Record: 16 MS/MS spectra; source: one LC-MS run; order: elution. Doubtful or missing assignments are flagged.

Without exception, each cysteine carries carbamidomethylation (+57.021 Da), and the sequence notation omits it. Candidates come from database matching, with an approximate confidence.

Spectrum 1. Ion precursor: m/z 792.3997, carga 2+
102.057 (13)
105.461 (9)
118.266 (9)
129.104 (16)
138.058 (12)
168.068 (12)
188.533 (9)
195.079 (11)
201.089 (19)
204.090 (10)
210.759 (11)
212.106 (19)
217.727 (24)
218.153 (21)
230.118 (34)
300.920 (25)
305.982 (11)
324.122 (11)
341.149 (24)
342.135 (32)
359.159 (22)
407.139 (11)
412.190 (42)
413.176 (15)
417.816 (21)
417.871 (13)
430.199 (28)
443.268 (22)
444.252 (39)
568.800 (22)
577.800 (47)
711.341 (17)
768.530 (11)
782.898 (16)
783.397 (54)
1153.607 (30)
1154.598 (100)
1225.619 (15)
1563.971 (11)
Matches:
1) QTEAPATN[Deamidated]QQAPQAK | weak
2) QTEAPATNQQAPQ[Deamidated]AK | very weak
3) QTEAPATNQ[Deamidated]QAPQAK | very weak
4) QTEAPATNQQ[Deamidated]APQAK | very weak
Localization is not certain.
Explained peaks (best match):
1154.598,y11
783.397,parent-H2O(2+)
577.800,y11(2+)
412.190,b4-H2O
230.118,b2
342.135,b3-NH3
430.199,b4
341.149,b3-H2O
443.268,y4
568.800,y11-H2O(2+)
359.159,b3
218.153,y2
212.106,b2-H2O
201.089,internal EA
129.104,y1-H2O
1225.619,y12
413.176,b4-NH3
102.057,imm E

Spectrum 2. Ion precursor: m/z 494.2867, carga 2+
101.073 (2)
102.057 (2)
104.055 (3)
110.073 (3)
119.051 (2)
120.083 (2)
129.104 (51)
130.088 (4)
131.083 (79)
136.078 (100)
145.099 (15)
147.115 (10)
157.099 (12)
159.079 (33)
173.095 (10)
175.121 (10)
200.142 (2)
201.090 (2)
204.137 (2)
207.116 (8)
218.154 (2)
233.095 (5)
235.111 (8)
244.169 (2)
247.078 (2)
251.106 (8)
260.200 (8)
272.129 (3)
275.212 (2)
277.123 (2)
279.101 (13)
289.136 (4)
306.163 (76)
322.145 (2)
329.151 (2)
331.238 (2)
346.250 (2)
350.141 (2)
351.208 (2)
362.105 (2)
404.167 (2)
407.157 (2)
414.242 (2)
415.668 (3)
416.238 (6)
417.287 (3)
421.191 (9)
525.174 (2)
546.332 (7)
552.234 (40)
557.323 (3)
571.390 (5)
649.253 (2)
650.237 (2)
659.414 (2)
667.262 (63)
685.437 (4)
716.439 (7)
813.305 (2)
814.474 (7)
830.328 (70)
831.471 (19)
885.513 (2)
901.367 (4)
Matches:
1) TAENPTLLK picked at isotope +1 | strong
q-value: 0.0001
Explained peaks:
129.104,y1-H2O
145.099,a2
147.115,y1
173.095,b2
260.200,y2
814.474,y7
571.390,y5
130.088,y1-NH3
685.437,y6
885.513,y8
102.057,imm E

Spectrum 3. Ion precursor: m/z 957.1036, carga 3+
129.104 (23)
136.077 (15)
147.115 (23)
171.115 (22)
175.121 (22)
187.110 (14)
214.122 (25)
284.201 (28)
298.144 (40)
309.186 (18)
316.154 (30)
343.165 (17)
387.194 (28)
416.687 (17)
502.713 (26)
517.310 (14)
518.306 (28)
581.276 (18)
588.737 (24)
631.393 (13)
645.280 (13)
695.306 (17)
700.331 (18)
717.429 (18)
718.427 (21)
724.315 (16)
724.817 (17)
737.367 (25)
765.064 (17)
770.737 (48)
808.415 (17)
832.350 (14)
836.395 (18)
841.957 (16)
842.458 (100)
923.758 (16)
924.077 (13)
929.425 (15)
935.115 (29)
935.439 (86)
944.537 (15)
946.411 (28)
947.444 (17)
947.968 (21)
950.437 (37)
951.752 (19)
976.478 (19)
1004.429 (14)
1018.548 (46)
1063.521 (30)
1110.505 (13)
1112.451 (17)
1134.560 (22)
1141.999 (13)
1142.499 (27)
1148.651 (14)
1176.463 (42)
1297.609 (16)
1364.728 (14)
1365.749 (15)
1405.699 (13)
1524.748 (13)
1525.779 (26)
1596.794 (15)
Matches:
1) VNENKDYLSELDSAIGDGDHGM[Oxidation]NMAR picked at isotope +2 | weak
2) VNENKDYLSELDSAIGDGDHGMNM[Oxidation]AR picked at isotope +2 | weak
Localization is not certain.
Explained peaks (best match):
1176.463,y11
298.144,internal LDS-H2O
950.437,parent-H2O(3+)
1063.521,b9
316.154,internal LDS
946.411,y18(2+)
387.194,internal LDSA
1142.499,y21(2+) isotope
502.713,y9(2+)
214.122,b2
588.737,y11(2+)
175.121,y1
976.478,b8
700.331,b6
416.687,y7(2+)
343.165,b3
695.306,y6
724.817,y14(2+) isotope
724.315,y14(2+)
136.077,imm Y
1141.999,y21(2+)
645.280,y12(2+)

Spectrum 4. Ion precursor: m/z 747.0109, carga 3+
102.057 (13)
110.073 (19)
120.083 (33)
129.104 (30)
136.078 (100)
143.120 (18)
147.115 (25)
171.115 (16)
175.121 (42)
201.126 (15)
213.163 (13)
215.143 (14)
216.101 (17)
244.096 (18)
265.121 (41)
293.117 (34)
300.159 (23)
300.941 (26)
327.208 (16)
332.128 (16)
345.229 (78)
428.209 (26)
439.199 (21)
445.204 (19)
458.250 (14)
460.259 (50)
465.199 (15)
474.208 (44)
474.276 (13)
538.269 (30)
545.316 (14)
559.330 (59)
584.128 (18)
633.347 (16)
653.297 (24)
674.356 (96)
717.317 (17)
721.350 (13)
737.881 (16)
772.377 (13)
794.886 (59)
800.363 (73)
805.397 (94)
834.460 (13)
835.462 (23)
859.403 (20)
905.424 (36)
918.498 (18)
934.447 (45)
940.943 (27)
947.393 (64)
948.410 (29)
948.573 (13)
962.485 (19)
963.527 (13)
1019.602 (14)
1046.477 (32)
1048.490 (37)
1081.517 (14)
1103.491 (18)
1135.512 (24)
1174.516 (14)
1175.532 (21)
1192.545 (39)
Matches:
1) SDVHVDFM[Oxidation]VGSNEMDVDGIR picked at isotope +1 | very strong
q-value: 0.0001
Explained peaks:
674.356,y6
805.397,y7
345.229,y3
800.363,b7
947.393,b8
559.330,y5
460.259,y4
934.447,y8
474.208,b8(2+)
175.121,y1
1192.545,y11
1048.490,y9
120.083,imm F
1046.477,b9
538.269,b5
1135.512,y10
653.297,b6
439.199,b4
1175.532,y11-NH3
110.073,imm H
143.120,internal GI-CO
244.096,internal NE
1103.491,b10
717.317,b13(2+)
216.101,internal NE-CO
171.115,internal GI
465.199,b8-H2O(2+)
1174.516,y11-H2O
102.057,imm E
772.377,a7

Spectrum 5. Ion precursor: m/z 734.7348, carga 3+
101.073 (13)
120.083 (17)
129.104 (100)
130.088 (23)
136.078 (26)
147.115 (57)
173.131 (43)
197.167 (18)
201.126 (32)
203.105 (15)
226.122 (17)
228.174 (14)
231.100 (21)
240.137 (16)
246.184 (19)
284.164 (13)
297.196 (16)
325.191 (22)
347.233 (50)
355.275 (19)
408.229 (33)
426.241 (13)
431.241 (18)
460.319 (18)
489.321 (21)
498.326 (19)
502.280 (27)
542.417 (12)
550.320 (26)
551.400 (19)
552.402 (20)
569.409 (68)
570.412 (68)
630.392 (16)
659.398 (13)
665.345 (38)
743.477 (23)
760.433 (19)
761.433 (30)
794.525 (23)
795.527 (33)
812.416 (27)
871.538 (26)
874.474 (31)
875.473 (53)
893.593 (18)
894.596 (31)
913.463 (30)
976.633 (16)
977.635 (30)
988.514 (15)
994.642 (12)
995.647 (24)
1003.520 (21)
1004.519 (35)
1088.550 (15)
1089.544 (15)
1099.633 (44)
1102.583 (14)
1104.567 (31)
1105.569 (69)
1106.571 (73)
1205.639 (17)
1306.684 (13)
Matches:
1) VKQFGVSNQN[Deamidated]PMQIELLQK | very weak
2) VKQFGVSN[Deamidated]QNPMQIELLQK | very weak
3) VKQFGVSNQNPMQIELLQK picked at isotope +1 | very weak
4) VKQFGVSNQ[Deamidated]NPMQIELLQK | very weak
The 1 Da shift has two readings: isotope or deamidation.
Explained peaks (best match):
129.104,y1-H2O
147.115,y1
1099.633,y9
550.320,y9(2+)
871.538,y7
130.088,y1-NH3
743.477,y6
120.083,imm F
630.392,y5
228.174,b2
101.073,imm Q
659.398,b6

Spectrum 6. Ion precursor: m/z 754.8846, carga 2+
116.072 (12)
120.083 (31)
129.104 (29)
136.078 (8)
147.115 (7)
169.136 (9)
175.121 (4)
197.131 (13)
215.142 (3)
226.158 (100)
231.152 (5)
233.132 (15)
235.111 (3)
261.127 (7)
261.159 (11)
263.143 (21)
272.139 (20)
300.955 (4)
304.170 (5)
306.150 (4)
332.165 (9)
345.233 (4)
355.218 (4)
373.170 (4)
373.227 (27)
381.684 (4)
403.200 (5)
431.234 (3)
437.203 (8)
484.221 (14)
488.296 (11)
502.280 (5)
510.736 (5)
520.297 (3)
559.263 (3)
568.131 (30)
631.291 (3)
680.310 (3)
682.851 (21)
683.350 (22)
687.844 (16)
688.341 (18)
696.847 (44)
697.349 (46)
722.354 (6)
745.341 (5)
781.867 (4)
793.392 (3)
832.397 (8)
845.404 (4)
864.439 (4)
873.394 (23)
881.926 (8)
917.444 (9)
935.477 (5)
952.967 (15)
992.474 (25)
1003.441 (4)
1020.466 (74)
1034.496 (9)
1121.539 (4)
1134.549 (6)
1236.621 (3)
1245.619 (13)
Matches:
1) RDPDFNQFPKFP picked at isotope +1 | very strong
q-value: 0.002
Explained peaks:
1020.466,b8
697.349,b11(2+) isotope
696.847,b11(2+)
120.083,imm F
373.227,y3-H2O
992.474,a8
873.394,b7
263.143,y2
272.139,b2
688.341,b11-NH3(2+)
687.844,b11-H2O(2+)
484.221,b4
1245.619,b10
116.072,y1
488.296,y4
437.203,b7(2+)
745.341,b6
510.736,b8(2+)
1003.441,b8-NH3
373.170,b6(2+)
845.404,a7
631.291,b5
520.297,internal FPKF
559.263,b9(2+)
1236.621,y10

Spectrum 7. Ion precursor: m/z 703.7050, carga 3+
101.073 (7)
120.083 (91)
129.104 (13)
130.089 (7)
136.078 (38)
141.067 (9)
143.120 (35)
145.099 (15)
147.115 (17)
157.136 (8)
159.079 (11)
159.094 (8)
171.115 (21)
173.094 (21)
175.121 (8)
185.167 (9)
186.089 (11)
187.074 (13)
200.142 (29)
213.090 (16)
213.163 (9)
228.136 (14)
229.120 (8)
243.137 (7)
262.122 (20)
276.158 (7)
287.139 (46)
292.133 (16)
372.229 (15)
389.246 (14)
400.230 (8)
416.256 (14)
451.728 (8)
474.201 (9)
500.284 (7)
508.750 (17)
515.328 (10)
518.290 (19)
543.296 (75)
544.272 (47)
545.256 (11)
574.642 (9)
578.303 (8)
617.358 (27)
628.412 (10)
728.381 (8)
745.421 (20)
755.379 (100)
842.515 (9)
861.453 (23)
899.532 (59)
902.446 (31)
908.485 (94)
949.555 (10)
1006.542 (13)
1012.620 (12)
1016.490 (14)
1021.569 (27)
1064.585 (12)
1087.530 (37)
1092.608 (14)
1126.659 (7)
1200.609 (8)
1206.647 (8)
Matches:
1) RAVTDPDFNAIYQVELEK picked at isotope +1 | very strong
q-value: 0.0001
Explained peaks:
755.379,b7
908.485,y7
120.083,imm F
543.296,b5
544.272,b10(2+)
136.078,imm Y
1087.530,b10
143.120,internal AV-CO
902.446,b8
200.142,internal QV-CO
617.358,y5
1021.569,y8
171.115,internal AV
262.122,internal FN
745.421,y6
518.290,y4
147.115,y1
508.750,b9(2+)
292.133,internal YQ
213.090,internal DP
389.246,y3
1016.490,b9
1092.608,y9
228.136,internal QV
129.104,y1-H2O
186.089,internal NA
1206.647,y10
451.728,b8(2+)
1200.609,b11
229.120,internal VE
276.158,y2
130.089,y1-NH3
243.137,internal EL
101.073,imm Q

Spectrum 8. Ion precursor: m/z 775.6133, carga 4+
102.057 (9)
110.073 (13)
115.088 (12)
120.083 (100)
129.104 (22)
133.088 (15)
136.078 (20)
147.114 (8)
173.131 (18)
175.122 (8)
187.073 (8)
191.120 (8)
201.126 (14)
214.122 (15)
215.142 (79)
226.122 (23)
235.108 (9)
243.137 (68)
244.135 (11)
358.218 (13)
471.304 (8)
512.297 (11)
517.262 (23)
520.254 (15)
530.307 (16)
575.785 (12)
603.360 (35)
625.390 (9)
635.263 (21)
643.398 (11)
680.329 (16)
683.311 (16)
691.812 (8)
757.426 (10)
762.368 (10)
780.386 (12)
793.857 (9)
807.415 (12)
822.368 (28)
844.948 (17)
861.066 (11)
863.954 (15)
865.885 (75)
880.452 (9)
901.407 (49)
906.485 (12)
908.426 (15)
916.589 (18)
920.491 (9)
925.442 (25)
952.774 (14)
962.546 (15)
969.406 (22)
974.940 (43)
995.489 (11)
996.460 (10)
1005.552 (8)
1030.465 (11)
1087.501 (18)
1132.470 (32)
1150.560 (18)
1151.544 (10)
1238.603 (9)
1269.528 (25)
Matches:
1) LEFEKDYPQFASGGFIHYCEYPNMR picked at isotope +1 | very strong
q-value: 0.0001
Explained peaks:
120.083,imm F
215.142,a2
865.885,y14(2+)
243.137,b2
901.407,y15(2+)
974.940,y16(2+)
1132.470,y8
822.368,y13(2+)
925.442,b7
1269.528,y9
517.262,y4
226.122,internal PQ
969.406,y7
635.263,y9(2+)
136.078,imm Y
1087.501,y18(2+)
1150.560,b9
680.329,y5
952.774,y23(3+)
110.073,imm H
575.785,b9(2+)
1030.465,y17-NH3(2+)
102.057,imm E
793.857,y12(2+)
691.812,y10(2+)
175.122,y1

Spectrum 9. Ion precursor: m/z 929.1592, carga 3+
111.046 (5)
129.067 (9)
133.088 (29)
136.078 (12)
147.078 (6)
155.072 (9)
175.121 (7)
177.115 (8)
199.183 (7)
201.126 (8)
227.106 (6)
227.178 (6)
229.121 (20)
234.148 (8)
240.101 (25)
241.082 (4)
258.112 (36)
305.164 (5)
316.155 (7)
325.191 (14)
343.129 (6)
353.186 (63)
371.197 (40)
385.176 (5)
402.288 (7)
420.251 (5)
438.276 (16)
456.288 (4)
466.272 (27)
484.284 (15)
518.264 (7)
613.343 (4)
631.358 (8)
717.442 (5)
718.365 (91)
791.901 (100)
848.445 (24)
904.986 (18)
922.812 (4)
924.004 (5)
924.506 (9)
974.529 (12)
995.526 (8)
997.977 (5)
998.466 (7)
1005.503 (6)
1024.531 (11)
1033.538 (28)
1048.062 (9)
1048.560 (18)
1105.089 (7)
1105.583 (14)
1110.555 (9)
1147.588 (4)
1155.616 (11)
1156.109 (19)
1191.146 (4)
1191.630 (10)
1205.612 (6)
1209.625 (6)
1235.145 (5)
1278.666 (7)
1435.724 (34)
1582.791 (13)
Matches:
1) LDSSATN[Deamidated]FTSLTIQVADKNDIESVSK picked at isotope +1 | weak
2) LDSSATNFTSLTIQVADKNDIESVSK picked at isotope +2 | very weak
The 1 Da shift has two readings: isotope or deamidation.
Explained peaks (best match):
229.121,b2
1156.109,y21(2+)
1048.560,y19(2+) isotope
1105.583,y20(2+)
974.529,y18(2+)
1191.630,y22(2+)
1048.062,y19(2+)
924.506,y17(2+) isotope
201.126,a2
234.148,y2
1278.666,y24(2+)
316.155,b3
1205.612,y11
1235.145,y23(2+)
420.251,y4
924.004,y17(2+)
385.176,b4-H2O
1147.588,y21-NH3(2+)
922.812,parent-H2O(3+)

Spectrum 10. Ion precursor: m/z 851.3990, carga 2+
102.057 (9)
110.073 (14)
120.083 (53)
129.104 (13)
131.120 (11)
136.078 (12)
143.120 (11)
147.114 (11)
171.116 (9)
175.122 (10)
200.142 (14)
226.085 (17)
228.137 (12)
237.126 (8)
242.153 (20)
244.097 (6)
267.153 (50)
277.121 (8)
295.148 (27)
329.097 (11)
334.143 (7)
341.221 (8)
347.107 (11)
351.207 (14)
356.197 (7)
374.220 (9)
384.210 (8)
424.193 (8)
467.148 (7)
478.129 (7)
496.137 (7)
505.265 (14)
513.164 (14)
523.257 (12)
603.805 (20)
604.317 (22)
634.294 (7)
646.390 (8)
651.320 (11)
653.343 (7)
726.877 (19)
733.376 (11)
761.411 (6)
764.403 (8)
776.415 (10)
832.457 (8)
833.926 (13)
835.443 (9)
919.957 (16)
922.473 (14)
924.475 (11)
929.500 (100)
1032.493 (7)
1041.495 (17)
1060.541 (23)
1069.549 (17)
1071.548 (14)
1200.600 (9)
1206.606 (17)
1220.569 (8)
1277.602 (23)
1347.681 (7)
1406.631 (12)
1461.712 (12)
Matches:
1) FFEGCMPVEVMAQR picked at isotope +1 | very strong
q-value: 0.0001
Explained peaks:
929.500,y8
120.083,imm F
267.153,a2
295.148,b2
1060.541,y9
1277.602,y11
505.265,y4
1406.631,y12
347.107,internal EGC
733.376,y6
329.097,internal EGC-H2O
175.122,y1
374.220,y3
102.057,imm E
1220.569,y10
277.121,internal FE
424.193,b3
334.143,internal FEG

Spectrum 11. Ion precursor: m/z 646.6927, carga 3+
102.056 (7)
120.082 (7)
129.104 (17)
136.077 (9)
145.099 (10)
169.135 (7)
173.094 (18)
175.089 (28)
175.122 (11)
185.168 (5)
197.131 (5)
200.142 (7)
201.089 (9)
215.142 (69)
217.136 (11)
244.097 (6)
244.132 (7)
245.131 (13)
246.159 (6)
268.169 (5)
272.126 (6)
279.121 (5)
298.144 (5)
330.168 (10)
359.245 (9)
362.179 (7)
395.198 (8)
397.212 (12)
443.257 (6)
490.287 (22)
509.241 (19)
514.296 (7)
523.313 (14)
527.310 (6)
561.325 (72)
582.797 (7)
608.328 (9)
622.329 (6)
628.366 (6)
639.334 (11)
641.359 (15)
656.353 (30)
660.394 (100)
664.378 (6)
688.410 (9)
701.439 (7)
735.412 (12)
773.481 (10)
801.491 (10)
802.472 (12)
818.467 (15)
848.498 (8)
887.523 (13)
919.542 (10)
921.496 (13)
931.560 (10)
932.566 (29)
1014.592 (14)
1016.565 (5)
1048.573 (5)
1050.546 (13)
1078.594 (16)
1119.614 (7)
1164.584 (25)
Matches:
1) KMPVAEPPAENIVAMIAR picked at isotope +1 | very strong
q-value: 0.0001
Explained peaks:
660.394,y6
561.325,y5
656.353,b6
1164.584,b11
490.287,y4
509.241,internal PPAEN
173.094,internal AE-CO
641.359,y12(2+)
887.523,y8
1050.546,b10
921.496,b9
397.212,internal PVAE
175.122,y1
639.334,b12(2+)
773.481,y7
201.089,internal AE
359.245,y3
395.198,internal AEPP
102.056,imm E
169.135,internal PV-CO
582.797,b11(2+)
527.310,b5
622.329,internal PPAENI
244.097,internal EN
246.159,y2
197.131,internal PV
1016.565,y9
298.144,internal AEP
268.169,internal PVA

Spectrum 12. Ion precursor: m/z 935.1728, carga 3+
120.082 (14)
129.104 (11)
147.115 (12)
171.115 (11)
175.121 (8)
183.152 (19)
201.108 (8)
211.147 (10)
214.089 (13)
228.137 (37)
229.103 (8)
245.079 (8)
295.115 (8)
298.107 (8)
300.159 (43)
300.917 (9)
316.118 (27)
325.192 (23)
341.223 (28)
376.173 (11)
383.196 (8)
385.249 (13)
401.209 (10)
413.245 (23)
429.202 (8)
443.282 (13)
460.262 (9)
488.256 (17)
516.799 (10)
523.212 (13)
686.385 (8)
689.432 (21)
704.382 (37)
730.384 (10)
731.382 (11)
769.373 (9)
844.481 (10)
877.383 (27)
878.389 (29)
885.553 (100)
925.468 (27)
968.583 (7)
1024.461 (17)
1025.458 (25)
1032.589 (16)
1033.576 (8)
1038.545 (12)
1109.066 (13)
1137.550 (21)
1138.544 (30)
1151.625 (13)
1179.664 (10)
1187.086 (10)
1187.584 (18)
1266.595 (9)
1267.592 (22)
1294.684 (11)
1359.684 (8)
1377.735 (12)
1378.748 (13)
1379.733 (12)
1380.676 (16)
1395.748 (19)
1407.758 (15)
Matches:
1) LGEIITPHGTFQTPMFM[Oxidation]PVGTLATVK picked at isotope +1 | strong
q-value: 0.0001
Explained peaks:
885.553,y9
300.159,b3
704.382,y13(2+)
413.245,b4
689.432,y7
1395.748,b13
1032.589,y10
1407.758,y13
120.082,imm F
1378.748,b13-H2O isotope
523.212,internal PMFM[Oxidation]
443.282,y9(2+)
385.249,a4
147.115,y1
1377.735,b13-H2O
171.115,b2
129.104,y1-H2O
376.173,internal PMF
1179.664,y11
516.799,y10(2+)

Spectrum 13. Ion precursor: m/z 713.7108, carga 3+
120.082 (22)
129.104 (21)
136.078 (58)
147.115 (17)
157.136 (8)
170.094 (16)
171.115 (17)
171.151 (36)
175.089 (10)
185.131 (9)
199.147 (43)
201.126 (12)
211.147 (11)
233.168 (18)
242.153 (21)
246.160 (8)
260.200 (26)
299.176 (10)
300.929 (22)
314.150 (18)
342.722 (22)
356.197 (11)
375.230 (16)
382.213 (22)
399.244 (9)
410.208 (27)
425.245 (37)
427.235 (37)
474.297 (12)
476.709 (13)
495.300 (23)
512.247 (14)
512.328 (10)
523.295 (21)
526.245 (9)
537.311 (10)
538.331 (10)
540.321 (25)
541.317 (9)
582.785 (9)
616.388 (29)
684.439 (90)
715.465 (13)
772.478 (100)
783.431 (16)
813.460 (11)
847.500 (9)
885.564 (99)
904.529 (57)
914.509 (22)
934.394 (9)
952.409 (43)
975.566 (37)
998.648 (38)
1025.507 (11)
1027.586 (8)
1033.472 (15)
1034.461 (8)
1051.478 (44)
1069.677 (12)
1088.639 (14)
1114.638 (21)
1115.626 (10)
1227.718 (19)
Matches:
1) AGLEASLDNGVLAGYPLVDIK plus an aluminium ion in place of three protons (+23.958 Da), site not determined | strong
Explained peaks:
684.439,y6
136.078,imm Y
904.529,y8
1051.478,b11
952.409,b10
975.566,y9
425.245,internal PLVD
260.200,y2
342.722,y6(2+)
242.153,b3
129.104,y1-H2O
1227.718,y12-NH3
147.115,y1
375.230,y3
1033.472,b11-H2O
1088.639,y10
474.297,y4
538.331,internal PLVDI
847.500,y7
934.394,b10-H2O
1034.461,b11-NH3

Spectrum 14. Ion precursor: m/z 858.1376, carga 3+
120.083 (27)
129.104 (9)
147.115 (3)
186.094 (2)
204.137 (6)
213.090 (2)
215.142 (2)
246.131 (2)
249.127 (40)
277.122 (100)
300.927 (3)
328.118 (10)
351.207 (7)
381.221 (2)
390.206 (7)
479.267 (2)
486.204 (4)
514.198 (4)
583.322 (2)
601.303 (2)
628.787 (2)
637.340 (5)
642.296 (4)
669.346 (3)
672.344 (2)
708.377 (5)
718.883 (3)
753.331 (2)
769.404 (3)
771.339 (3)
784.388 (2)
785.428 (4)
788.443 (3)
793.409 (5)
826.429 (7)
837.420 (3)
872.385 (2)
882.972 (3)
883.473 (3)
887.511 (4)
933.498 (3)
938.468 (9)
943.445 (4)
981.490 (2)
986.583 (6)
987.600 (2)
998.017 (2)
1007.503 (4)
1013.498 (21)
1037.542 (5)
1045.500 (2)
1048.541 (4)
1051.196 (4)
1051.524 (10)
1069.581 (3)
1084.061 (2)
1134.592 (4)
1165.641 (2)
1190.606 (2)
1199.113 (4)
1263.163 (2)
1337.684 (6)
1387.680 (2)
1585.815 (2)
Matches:
1) LGDKINFVVPTGNFGNILAGYYAK picked at isotope +1 | strong
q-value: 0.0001
Explained peaks:
120.083,imm F
129.104,y1-H2O
986.583,b9
793.409,y15(2+)
785.428,y7
887.511,b8
883.473,y17-H2O(2+)
1069.581,y10
147.115,y1
788.443,b7
672.344,y6
601.303,y5
1585.815,y15
381.221,y3

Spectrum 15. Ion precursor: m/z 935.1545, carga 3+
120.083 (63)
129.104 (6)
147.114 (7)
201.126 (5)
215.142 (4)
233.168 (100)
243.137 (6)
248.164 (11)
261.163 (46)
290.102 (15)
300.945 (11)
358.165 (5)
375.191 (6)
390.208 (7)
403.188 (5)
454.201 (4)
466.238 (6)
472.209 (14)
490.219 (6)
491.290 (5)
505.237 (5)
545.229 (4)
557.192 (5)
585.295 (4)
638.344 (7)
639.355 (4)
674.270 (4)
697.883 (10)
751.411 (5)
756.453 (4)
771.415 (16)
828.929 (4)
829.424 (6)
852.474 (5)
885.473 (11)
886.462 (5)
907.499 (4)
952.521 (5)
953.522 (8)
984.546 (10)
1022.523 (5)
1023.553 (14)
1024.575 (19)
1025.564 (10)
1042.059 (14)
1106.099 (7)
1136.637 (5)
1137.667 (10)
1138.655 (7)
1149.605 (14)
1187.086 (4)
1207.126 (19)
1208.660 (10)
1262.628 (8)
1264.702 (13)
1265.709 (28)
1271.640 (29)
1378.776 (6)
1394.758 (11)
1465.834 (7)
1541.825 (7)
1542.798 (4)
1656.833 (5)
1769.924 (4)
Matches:
1) FLQ[Deamidated]DSQDVVLDFPFKDGVLTASMTK picked at isotope +1 | strong
Explained peaks:
233.168,a2
120.083,imm F
261.163,b2
1271.640,y23(2+)
1207.126,y22(2+)
771.415,y14(2+)
1042.059,y19(2+)
1149.605,y21(2+)
248.164,y2
1394.758,y13
885.473,y16(2+)
984.546,y18(2+)
697.883,y13(2+)
1262.628,y23-H2O(2+)
390.208,b3
1541.825,y14
1106.099,y20(2+)
147.114,y1
129.104,y1-H2O
243.137,internal LQ[Deamidated]
466.238,y4
829.424,y15(2+) isotope
505.237,b4
1022.523,y10
751.411,y7
1656.833,y15
358.165,internal LQ[Deamidated]D
828.929,y15(2+)
907.499,y9
215.142,internal LT
1769.924,y16

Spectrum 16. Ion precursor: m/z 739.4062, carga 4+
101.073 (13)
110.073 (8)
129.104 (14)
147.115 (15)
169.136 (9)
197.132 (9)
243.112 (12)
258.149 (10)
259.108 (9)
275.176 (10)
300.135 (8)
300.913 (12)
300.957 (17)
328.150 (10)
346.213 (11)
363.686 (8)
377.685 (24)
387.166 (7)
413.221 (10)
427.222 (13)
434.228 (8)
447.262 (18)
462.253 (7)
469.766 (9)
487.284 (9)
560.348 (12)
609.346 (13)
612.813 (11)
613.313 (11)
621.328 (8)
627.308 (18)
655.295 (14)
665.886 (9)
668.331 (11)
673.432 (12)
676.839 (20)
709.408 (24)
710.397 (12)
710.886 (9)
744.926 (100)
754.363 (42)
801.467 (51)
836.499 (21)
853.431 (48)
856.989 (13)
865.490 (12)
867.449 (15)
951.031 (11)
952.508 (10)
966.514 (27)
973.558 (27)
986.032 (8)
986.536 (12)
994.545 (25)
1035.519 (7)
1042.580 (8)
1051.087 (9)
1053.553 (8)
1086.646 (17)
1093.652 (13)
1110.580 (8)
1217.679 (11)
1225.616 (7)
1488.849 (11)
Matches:
1) VPAGHYEVLSGNQIASLMLHYLLTAQK picked at isotope +1 | very strong
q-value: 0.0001
Explained peaks:
744.926,y13(2+)
801.467,y14(2+)
853.431,b8
754.363,b7
973.558,y8
966.514,b9
994.545,y18(2+)
709.408,y12(2+)
377.685,b7(2+)
836.499,y7
676.839,b13(2+)
447.262,y4
1086.646,y9
147.115,y1
655.295,internal PAGHYE
129.104,y1-H2O
101.073,imm Q
609.346,y10(2+)
856.989,y15-NH3(2+)
427.222,b8(2+)
560.348,y5
243.112,internal NQ
986.536,y18-NH3(2+) isotope
865.490,y15(2+)
673.432,y6
346.213,y3
1217.679,y10
613.313,b12(2+) isotope
951.031,y17(2+)
612.813,b12(2+)
668.331,b13-NH3(2+)
1488.849,y13
413.221,internal GNQI
258.149,y2-NH3
275.176,y2
169.136,a2
197.132,b2
259.108,internal SGN
1051.087,y19(2+)
487.284,y8(2+)
665.886,y11(2+)
1042.580,y19-NH3(2+)
300.135,internal GNQ
1110.580,b11
110.073,imm H
986.032,y18-NH3(2+)
1053.553,b10
462.253,b5
387.166,internal SGNQ

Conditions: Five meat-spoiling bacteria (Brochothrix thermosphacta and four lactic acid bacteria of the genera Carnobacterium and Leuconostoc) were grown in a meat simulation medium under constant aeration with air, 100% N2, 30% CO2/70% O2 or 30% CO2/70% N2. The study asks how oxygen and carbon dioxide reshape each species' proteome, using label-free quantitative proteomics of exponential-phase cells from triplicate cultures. Sample conditions: material: bacterial cells; medium: meat simulation medium; time: exponential growth phase. The proteins were cleaved with trypsin. Fragmentation: HCD; instrument: Q Exactive HF-X.